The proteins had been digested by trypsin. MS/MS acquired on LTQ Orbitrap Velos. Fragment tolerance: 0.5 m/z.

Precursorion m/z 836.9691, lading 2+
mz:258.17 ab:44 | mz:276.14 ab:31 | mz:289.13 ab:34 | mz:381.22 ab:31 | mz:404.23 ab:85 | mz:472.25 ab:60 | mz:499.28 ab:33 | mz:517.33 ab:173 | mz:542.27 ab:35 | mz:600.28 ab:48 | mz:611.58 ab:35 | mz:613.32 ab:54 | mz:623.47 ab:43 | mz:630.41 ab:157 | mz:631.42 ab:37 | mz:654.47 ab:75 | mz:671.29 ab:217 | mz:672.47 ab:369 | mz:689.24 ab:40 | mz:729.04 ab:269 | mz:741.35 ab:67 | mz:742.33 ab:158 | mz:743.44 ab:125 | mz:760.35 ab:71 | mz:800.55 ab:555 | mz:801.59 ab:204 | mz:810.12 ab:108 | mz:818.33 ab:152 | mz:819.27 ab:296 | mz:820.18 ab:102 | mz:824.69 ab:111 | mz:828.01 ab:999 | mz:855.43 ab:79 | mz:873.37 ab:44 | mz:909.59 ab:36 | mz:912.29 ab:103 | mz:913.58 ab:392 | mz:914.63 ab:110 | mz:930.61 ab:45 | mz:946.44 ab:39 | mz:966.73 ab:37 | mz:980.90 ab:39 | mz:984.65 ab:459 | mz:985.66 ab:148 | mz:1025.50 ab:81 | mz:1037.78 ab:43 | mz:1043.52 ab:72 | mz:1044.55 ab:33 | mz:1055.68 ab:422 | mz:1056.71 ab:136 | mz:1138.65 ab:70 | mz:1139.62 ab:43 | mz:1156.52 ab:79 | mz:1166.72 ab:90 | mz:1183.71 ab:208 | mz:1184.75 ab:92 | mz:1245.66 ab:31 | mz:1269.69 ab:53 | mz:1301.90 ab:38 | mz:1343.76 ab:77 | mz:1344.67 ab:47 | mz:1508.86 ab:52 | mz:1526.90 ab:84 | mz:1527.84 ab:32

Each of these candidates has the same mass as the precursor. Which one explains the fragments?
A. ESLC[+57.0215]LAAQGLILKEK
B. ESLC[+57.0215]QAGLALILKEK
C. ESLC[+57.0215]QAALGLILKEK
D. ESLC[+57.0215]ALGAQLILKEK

Option C. Matches (b and y ions) = 16 for A, 17 for B, 21 for C and 15 for D.

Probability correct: 0.99
Annotated peaks:
y2-18	258.17
y2	276.14
y3	404.23
b4-18	472.25
y4-18	499.28
y4	517.33
b5-18	600.28
y5-17	613.32
y5	630.41
y5 M+1	631.42
b6-18	671.29
y12^2	672.47
b6	689.24
y13^2	729.04
b7-18	742.33
b7	760.35
y7	800.55
y7 M+1	801.59
precursor-18^2	828.01
b8-18	855.43
b8	873.37
b9-18	912.29
y8	913.58
y8 M+1	914.63
y9-18	966.73
y9	984.65
y9 M+1	985.66
b10-18	1025.50
y10-18	1037.78
b10	1043.52
b10 M+1	1044.55
y10	1055.68
y10 M+1	1056.71
b11-18	1138.65
b11	1156.52
y11-17	1166.72
y11	1183.71
y11 M+1	1184.75
b12	1269.69
y12	1343.76
y12 M+1	1344.67
b14-18	1508.86
b14 or y14-17	1526.90